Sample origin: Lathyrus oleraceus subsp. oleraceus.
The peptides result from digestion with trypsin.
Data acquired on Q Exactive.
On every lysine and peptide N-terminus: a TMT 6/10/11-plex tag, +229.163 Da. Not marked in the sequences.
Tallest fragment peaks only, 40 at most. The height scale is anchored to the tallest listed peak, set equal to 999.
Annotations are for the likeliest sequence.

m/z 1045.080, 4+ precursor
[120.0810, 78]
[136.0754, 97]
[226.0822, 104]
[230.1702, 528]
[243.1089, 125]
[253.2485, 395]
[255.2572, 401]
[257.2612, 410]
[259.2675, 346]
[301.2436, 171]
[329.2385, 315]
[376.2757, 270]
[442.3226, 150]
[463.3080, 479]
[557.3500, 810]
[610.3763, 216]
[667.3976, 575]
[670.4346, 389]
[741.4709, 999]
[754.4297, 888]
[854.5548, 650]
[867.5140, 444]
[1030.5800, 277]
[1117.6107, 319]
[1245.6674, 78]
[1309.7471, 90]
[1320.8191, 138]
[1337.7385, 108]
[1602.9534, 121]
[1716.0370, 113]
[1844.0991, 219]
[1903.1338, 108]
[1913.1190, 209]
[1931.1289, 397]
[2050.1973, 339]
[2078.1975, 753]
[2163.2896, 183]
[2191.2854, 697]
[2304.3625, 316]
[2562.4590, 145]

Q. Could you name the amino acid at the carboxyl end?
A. K = lysine.

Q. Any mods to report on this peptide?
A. No.

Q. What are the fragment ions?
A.
ion	m/z
immonium F	120.0810
immonium Y	136.0754
intact tag	230.1702
int NQ	243.1089
a1	301.2436
b1	329.2385
y1	376.2757
b2	442.3226
y2	463.3080
b3	557.3500
y3	610.3763
y4	667.3976
b4	670.4346
b5	741.4709
y5	754.4297
b6	854.5548
y6	867.5140
y7	1030.5800
y8	1117.6107
y9	1245.6674
b10	1320.8191
b13	1602.9534
b14	1716.0370
b15	1844.0991
a16	1903.1338
b16-18	1913.1190
b16	1931.1289
a17	2050.1973
b17	2078.1975
a18	2163.2896
b18	2191.2854
b19	2304.3625
b22	2562.4590

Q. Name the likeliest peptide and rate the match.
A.
1. VLDLAIPVNRPGQLQSFLLSGNQNQQSYLSGFSK (very strong, 99%)

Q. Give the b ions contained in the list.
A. b1, b2, b3, b4, b5, b6, b10, b13, b14, b15, b16, b17, b18, b19 and b22.

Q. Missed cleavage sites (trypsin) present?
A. None.